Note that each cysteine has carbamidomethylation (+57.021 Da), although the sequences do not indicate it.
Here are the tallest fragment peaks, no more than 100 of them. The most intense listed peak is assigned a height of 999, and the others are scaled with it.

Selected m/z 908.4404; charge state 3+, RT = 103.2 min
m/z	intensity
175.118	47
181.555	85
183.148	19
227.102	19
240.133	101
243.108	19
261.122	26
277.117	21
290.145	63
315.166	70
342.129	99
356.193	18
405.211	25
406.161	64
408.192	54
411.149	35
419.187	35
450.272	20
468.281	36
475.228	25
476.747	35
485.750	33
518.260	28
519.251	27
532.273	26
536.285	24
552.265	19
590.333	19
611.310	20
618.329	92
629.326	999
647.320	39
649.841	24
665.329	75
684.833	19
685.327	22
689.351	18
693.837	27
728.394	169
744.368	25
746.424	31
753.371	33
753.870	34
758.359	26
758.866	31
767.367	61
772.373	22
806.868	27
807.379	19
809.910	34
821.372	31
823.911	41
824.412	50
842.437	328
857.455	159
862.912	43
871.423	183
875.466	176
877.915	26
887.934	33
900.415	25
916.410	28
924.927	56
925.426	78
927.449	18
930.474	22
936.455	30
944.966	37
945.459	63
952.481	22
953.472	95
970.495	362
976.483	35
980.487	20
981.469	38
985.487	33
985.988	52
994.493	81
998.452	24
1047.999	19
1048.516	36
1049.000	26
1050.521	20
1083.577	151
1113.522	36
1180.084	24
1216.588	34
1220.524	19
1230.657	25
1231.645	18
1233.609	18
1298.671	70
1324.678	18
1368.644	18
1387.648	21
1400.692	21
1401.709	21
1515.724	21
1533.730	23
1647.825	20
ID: EKPYFPIP[Oxidation]EDCTFIQNVPLEDR
Estimated probability: 0.55
Competing matches: something else (confidence 0.45)
Interpreted peaks: y(1) at 175.118 | b(2)-H2O at 240.133 | internal QN at 243.108 | internal PY at 261.122 | y(2) at 290.145 | y(5)^2 at 315.166 | internal IQN at 356.193 | internal PYF at 408.192 | y(3) at 419.187 | y(8)-H2O^2 at 476.747 | y(8)^2 at 485.750 | b(4) at 518.260 | y(4) at 532.273 | internal KPYF at 536.285 | y(5)-H2O at 611.310 | internal PYFPI at 618.329 | y(5) at 629.326 | b(5)-H2O at 647.320 | b(5) at 665.329 | y(6) at 728.394 | b(6)-H2O at 744.368 | y(7) at 842.437 | b(7)-H2O at 857.455 | b(7) at 875.466 | y(15)-NH3^2 at 916.410 | y(15)^2 at 924.927 | y(15)^2 iso1 at 925.426 | y(8)-H2O at 952.481 | y(8)-NH3 at 953.472 | y(8) at 970.495 | y(16)^2 at 981.469 | b(16)^2 at 998.452 | b(17)^2 at 1047.999 | y(9) at 1083.577 | y(10) at 1230.657

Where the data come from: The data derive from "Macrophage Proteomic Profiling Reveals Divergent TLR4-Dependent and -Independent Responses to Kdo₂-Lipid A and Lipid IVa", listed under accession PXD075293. Sample species: Mus musculus. Immortalized mouse bone-marrow-derived macrophages were stimulated with hexa-acylated Kdo2-lipid A or tetra-acylated lipid IVa extracellularly, by transfection, or by Pam3CSK4 priming followed by transfection (non-canonical inflammasome stimulation), and profiled by label-free proteomics. These runs are a pilot comparing acyloxyacyl hydrolase (AOAH) knockout and wild-type macrophages under double stimulation with Kdo2-lipid A. Sample details: strain: immortalized bone-marrow-derived macrophages (iBMDM); material: cells; genotype: wild type; treatment: Pam3CSK4 priming then transfected Kdo2-lipid A (double stimulation); time: 6 h priming then 24 h transfection. Proteins were proteolysed with trypsin. Fragmentation: HCD; instrument: LTQ Orbitrap Elite.